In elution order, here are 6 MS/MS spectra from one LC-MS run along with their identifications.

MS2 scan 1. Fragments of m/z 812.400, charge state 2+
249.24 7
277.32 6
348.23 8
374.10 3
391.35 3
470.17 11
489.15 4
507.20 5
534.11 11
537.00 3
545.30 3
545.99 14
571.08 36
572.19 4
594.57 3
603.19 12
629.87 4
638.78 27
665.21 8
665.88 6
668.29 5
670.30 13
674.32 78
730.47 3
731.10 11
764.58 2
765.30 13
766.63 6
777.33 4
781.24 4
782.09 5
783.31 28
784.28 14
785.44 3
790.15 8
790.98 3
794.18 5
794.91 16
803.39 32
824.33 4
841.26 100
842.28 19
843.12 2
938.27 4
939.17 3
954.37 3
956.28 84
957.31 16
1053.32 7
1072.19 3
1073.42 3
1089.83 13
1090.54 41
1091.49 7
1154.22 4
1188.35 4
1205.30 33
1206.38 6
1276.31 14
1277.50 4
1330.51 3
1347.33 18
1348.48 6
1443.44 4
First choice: YLAADK(+6)DGNVTC(cam)ER(+6)
Assignment confidence: 99%
Modifications: a heavy SILAC label on K6, carbamidomethylation on C12 and a heavy SILAC label on R14; Backbone bonds with an ion: 11 of 13; Source protein: Fascin (Fscn1, Q61553); Taxon: Mus musculus
Annotation:
y7 841.26
y8 956.28
y12++ 674.32
y9 1090.54
y4 571.08
y10 1205.30
precursor-H2O++ 803.39
b7 783.31
y11++ 638.78
y7 13C 842.28
y12 1347.33
y8 13C 957.31
y9++ 545.99
y11 1276.31
b7-H2O 765.30
y5 670.30
y10++ 603.19
b5 534.11
y3 470.17
y13++ 731.10
b3 348.23
b10 1053.32
y9 13C 1091.49
y10 13C 1206.38
y12 13C 1348.48
b6 668.29
y10-NH3 1188.35
b13 1443.44
y7-NH3 824.33
y8-H2O 938.27
y11 13C 1277.50
y4 13C 572.19
y12-NH3 1330.51
b9 954.37
y9-NH3 1073.42

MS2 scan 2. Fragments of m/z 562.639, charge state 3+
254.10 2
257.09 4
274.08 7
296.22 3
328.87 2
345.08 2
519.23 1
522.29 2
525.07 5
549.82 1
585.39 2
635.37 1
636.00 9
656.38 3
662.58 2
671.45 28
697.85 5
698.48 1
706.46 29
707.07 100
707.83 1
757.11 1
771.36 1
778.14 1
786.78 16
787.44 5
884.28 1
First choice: LC(cam)AATATILDK(+6)PEDR(+6)
Assignment confidence: 99%
Modifications: carbamidomethylation on C2, a heavy SILAC label on K11 and a heavy SILAC label on R15; Backbone bonds with an ion: 8 of 14; Source protein: D-dopachrome decarboxylase (Ddt, O35215); Taxon: Mus musculus
Annotation:
y13++ 707.07
y12++ 671.45
y14++ 786.78
y11++ 636.00
b2 274.08
y13-H2O++ 697.85
y14+++ 525.07
b2-NH3 257.09
y5 656.38
y2 296.22
b3 345.08
y10++ 585.39
y4 522.29

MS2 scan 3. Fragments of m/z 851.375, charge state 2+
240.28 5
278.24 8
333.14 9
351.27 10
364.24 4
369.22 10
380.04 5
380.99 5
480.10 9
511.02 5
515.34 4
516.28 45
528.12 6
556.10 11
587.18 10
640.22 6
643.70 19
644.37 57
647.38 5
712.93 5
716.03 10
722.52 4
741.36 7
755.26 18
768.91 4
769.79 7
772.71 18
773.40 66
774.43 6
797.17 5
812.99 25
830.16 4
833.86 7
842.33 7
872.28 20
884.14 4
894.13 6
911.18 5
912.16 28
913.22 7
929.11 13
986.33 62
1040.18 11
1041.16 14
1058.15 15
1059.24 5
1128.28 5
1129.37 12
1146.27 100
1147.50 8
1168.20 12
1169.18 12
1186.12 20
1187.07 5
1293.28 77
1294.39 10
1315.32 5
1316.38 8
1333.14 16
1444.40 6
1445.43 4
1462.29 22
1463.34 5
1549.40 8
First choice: YGGMFC(cam)NVEGAFESK(+6)
Assignment confidence: 99%
Modifications: carbamidomethylation on C6 and a heavy SILAC label on K15; Backbone bonds with an ion: 14 of 14; Source protein: Dihydropyrimidinase-like 3 (Dpysl3, E9PWE8); Taxon: Mus musculus
Annotation:
y10 1146.27
y11 1293.28
y7 773.40
y9 986.33
y6 644.37
y4 516.28
b8-NH3 912.16
b7-NH3 812.99
b13 1462.29
y8 872.28
b11 1186.12
y7-H2O 755.26
b12 1333.14
b9 1058.15
b9-NH3 1041.16
b8 929.11
y10-NH3 1129.37
b11-H2O 1168.20
b9-H2O 1040.18
b5 556.10
b6 716.03
y5 587.18
y3 369.22
y11 13C 1294.39
b14 1549.40
b12-NH3 1316.38
b8-NH3 13C 913.22
precursor-H2O++ 842.33
y13++ 741.36
y14++ 769.79
y7 13C 774.43
b13-H2O 1444.40
a5 528.12
b12-H2O 1315.32
y10-H2O 1128.28
y11++ 647.38
b9 13C 1059.24
b11 13C 1187.07
b8-H2O 911.18
y12++ 712.93
b7 830.16

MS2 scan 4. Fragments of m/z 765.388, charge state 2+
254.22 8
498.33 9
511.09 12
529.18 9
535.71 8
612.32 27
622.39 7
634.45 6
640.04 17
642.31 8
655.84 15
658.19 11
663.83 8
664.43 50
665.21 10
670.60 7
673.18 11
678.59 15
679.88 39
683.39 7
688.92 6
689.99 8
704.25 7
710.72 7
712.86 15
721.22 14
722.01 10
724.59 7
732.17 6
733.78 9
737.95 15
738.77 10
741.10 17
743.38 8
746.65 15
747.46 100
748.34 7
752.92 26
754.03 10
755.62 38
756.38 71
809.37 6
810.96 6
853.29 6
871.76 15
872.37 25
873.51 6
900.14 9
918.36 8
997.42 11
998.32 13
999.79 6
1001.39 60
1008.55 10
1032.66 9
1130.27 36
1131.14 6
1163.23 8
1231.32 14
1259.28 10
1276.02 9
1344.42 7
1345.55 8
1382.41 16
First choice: SPNTEEIFNMLTK(+6)
Assignment confidence: 99%
Modifications: a heavy SILAC label on K13; Backbone bonds with an ion: 9 of 12
Annotation:
precursor-H2O++ 756.38
y8 1001.39
y11-H2O++ 664.43
y9 1130.27
y5 612.32
y7 872.37
b6-H2O 640.04
y12-H2O++ 712.86
y10 1231.32
b5-H2O 511.09
b6 658.19
y11++ 673.18
y4 498.33
b8-H2O 900.14
b5 529.18
y11 1345.55
b8 918.36
b10 1163.23
y2 254.22
y7 13C 873.51
y9 13C 1131.14

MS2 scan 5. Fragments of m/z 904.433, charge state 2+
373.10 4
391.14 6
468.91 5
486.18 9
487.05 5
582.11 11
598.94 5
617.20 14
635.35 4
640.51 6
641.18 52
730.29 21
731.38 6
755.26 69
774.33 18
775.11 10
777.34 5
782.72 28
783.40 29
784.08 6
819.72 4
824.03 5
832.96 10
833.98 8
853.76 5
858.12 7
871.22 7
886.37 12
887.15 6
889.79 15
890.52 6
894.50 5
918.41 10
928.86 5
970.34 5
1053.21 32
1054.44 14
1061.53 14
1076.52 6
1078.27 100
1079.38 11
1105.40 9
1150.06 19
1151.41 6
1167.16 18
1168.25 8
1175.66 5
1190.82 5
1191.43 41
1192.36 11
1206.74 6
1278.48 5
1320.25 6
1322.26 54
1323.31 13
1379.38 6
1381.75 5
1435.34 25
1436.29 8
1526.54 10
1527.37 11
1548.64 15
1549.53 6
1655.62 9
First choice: MQLIMLC(cam)YNPDFEK(+6)
Assignment confidence: 99%
Modifications: carbamidomethylation on C7 and a heavy SILAC label on K14; Backbone bonds with an ion: 11 of 13; Source protein: Glutathione S-transferase Mu 1 (Gstm1, P10649); Taxon: Mus musculus
Annotation:
y8 1078.27
y6 755.26
y10 1322.26
y5 641.18
y9 1191.43
b8 1053.21
b6 730.29
y12 1548.64
b5 617.20
y10 13C 1323.31
y9 13C 1192.36
b12 13C 1527.37
y8 13C 1079.38
y7 918.41
b12 1526.54
b4 486.18
b13 1655.62
b6 13C 731.38
b11 1379.38
y12 13C 1549.53
b3 373.10

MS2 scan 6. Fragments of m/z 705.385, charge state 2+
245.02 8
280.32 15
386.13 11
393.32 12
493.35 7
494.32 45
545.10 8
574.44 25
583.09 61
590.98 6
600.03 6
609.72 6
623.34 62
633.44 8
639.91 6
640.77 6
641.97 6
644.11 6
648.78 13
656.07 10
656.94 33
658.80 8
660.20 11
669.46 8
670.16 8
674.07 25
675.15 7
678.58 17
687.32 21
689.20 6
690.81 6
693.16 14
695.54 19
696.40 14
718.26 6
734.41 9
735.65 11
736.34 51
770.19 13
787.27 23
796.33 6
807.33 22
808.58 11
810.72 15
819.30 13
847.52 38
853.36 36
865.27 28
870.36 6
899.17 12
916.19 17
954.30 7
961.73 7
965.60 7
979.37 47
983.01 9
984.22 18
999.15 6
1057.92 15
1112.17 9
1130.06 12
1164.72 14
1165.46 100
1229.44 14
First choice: IMWNELETLVR(+6)
Assignment confidence: 99%
Modifications: a heavy SILAC label on R11; Backbone bonds with an ion: 10 of 10; Source protein: Integrator complex subunit 13 (IntS13, Q8QZV7); Taxon: Mus musculus
Annotation:
y9 1165.46
y5 623.34
y9++ 583.09
y6 736.34
y8 979.37
y4 494.32
y7 865.27
b5 674.07
b6 787.27
b7 916.19
y2 280.32
b10 1229.44
b6-NH3 770.19
y10++ 648.78
y3 393.32
b7-NH3 899.17
b5-H2O 656.07
b4 545.10
b2 245.02
b5 13C 675.15
b8-H2O 999.15
y6-H2O 718.26

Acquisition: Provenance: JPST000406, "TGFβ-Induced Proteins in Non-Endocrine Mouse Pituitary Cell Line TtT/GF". In terms of species, the sample is from Mus musculus. The study asks which proteins are induced by TGFβ in the mouse pituitary cell line TtT/GF, which has folliculostellate and pericyte-like properties. SILAC was used: vehicle-treated cells in light medium were mixed with heavy-labelled cells treated with TGFβ or with the TGFβ receptor I inhibitor SB431542, in three experiments, with fractionated samples measured twice. TtT/GF cells SILAC-labelled (light Arg/Lys vs 13C6 Arg/Lys); vehicle (light) mixed with TGFβ or SB431542 (heavy) samples; proteins fractionated into about 24 fractions; LC-MS/MS on LTQ Orbitrap. Conditions of this sample: strain: TtT/GF; material: cultured cells; silac mix: vehicle (light) and SB431542 TGFβ receptor I inhibitor (heavy); fraction: fraction 4. The protein sample was treated with trypsin for digestion. The peptides were measured on LTQ Orbitrap. Fragment m/z values are accurate only to about 0.5.